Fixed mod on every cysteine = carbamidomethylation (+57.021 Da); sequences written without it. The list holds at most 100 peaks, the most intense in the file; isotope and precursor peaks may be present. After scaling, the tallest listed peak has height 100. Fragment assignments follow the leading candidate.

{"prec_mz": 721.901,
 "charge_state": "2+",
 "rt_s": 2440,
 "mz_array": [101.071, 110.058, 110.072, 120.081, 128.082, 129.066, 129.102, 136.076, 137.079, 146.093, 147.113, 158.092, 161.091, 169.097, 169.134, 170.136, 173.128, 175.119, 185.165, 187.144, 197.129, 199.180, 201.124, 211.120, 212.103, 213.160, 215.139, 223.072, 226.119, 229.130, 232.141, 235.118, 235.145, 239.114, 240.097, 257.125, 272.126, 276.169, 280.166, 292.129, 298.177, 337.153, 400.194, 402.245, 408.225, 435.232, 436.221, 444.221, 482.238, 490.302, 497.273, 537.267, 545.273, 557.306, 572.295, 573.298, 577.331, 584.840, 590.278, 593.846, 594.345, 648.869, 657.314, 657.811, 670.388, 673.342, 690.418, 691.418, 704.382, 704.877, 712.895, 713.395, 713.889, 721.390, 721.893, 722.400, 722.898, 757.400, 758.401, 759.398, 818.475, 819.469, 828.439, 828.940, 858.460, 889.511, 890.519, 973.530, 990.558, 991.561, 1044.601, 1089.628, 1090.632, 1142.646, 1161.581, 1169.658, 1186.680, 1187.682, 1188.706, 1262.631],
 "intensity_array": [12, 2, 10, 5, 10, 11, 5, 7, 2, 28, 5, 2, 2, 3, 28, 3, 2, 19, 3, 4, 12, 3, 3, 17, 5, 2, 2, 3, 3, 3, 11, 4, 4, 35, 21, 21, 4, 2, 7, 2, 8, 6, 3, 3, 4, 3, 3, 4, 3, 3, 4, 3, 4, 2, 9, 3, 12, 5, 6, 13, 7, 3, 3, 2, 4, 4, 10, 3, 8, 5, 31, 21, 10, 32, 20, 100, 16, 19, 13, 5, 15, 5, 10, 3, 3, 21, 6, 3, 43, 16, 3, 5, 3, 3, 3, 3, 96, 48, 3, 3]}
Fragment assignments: 175.119 is y(1) +R; 276.169 is y(2) +T; 490.302 is y(4) +TL; 577.331 is y(5) +S; 690.418 is y(6) +L; 818.475 is y(7) +Q; 889.511 is y(8) +A; 990.558 is y(9) +T; 1089.628 is y(10) +V; 1186.680 is y(11) +P; 593.846 is y(11)²⁺; 257.125 is b(2) +QQ; 158.092 is y(1)-NH3; 973.530 is y(9)-NH3; 1169.658 is y(11)-NH3; 584.840 is y(11)-H2O²⁺; 648.869 is y(12)-H2O²⁺; 239.114 is b(2)-H2O; 240.097 is b(2)-NH3; 337.153 is b(3)-NH3; 435.232 is b(4)-H2O; 436.221 is b(4)-NH3; 537.267 is b(5)-NH3; 101.071 is a(1); 229.130 is a(2); 712.895 is parent-H2O²⁺; 169.134 is PV-CO internal; 173.128 is VT-CO internal; 187.144 is TL-CO internal; 197.129 is PV internal; 201.124 is VT internal; 215.139 is TL internal; 226.119 is QP internal; 280.166 is PVT-H2O internal; 298.177 is PVT internal; 497.273 is PVTAQ internal; 170.136 is PV-CO internal 13C; 594.345 is y(11)²⁺ 13C; 691.418 is y(6) 13C; 713.395 is parent-H2O²⁺ 13C; 890.519 is y(8) 13C; 991.561 is y(9) 13C; 1090.632 is y(10) 13C; 1187.682 is y(11) 13C
Proposed peptide: QQPVTAQLSTLTR (99%)
Chemical formula: C61H107N19O21
Intensity explained: 55%
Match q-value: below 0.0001
Source protein: ABC transporter ATP-binding protein putative membrane protein (FRAAL1896, Q0RPI5)
Residues: 588-600
Species: Frankia alni
Measured neutral mass: 1441.787 Da
Residues the ladder does not order: T10-L11

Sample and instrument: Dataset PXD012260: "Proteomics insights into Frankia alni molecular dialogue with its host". The biological source of the sample is Frankia alni ACN14a. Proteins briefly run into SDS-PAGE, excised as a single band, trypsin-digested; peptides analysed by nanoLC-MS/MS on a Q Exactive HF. Conditions of this sample: strain: ACN14a. Digestion enzyme: trypsin.